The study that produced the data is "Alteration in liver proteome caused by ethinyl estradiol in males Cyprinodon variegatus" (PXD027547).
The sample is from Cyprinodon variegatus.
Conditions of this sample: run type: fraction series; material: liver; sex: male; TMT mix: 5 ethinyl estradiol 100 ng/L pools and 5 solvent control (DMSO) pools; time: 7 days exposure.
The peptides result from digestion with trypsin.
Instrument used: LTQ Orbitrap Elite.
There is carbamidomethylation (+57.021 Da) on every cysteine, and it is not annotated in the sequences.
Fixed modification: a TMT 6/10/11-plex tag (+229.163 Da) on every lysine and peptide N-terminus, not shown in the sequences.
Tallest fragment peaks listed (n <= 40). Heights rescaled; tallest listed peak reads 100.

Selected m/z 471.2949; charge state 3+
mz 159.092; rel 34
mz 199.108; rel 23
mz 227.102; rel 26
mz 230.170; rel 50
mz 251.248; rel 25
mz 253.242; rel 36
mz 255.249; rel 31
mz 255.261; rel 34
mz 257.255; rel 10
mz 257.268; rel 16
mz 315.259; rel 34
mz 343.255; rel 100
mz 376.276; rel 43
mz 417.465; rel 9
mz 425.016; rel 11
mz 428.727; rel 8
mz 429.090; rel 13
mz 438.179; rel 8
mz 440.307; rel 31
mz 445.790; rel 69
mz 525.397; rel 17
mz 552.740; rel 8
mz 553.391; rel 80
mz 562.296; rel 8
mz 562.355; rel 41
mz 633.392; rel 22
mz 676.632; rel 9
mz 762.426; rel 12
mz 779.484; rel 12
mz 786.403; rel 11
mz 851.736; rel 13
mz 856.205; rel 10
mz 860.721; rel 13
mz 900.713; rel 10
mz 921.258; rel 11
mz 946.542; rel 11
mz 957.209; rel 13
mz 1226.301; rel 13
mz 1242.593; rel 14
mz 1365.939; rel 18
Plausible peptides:
1. IPLPEAWK (0.99)
Modified residues: only the fixed ones
Elemental formula: C63[13C]8H112N12[15N]2O15
Mass error: -0.8 ppm
Bonds covered: 6 of 7
Protein: Terpene cyclase/mutase family member (A0A3Q2GRI9)
Position in protein: 118-125
Protein's organism: Cyprinodon variegatus
Precursor neutral mass: 1410.863 Da
Order not shown by the fragments: P4-E5
Identified fragments: W immonium (159.092) | int. PE-CO (199.108) | int. PE (227.102) | whole tag (230.170) | a1 (315.259) | b1 (343.255) | y1 (376.276) | b2 (440.307) | a3 (525.397) | b3 (553.391) | y2 (562.355) | y3 (633.392) | b5 (779.484)